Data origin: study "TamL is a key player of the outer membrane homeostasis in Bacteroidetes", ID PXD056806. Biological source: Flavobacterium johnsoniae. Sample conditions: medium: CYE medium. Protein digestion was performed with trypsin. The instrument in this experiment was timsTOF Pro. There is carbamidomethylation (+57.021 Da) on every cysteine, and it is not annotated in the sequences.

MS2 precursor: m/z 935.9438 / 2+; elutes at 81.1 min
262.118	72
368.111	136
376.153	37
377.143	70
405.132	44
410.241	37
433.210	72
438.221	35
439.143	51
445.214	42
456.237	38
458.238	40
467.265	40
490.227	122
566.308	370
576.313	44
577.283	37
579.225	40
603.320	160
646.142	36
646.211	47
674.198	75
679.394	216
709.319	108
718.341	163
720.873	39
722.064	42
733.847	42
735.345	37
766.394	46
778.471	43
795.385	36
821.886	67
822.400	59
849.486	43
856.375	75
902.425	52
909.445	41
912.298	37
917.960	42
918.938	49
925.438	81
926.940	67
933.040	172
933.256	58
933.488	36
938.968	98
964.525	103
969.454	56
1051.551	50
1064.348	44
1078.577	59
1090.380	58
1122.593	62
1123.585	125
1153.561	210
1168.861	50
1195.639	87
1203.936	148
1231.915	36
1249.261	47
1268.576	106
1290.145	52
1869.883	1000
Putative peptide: LDFGGIDPSIFFDENGK [0.99]
Modified residues: none
Elemental formula: C86H123N19O28
Theoretical neutral mass: 1869.8785 Da
Precursor error: -2.9 ppm
Share of listed intensity explained: 25%
Source protein: Glycoside hydrolase 43 family protein (BKM63_21540, A0A1J7CK18)
Protein positions: 170-186
Observed mass: 1869.873 Da
Annotation: [(1153.561, "y10"), (718.341, "b7"), (603.320, "b6"), (490.227, "b5"), (709.319, "y6"), (1268.576, "y11"), (856.375, "y7"), (433.210, "b4"), (262.118, "internal FGG"), (377.143, "internal DFGG"), (926.940, "precursor-H2O++"), (821.886, "y15++"), (969.454, "y8"), (902.425, "b9"), (577.283, "y10++")]